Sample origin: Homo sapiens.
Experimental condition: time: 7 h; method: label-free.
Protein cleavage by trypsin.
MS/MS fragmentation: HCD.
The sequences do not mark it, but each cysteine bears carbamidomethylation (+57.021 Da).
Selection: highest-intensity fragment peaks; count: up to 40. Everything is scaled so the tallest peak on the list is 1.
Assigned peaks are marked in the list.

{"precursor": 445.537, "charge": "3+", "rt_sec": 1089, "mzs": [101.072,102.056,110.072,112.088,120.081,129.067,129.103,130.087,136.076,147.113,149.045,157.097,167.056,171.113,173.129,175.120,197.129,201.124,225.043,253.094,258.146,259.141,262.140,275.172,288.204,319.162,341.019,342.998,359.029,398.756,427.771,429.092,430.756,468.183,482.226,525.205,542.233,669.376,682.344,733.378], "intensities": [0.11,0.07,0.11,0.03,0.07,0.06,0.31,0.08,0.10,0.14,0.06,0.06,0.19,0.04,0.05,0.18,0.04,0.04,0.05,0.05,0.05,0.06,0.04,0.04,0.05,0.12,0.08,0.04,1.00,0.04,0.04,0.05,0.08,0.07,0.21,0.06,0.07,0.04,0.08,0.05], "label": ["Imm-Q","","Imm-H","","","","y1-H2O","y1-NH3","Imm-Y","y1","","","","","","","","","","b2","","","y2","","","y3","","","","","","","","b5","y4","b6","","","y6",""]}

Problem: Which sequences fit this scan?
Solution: HDGTGGQSIYGDK [0.99]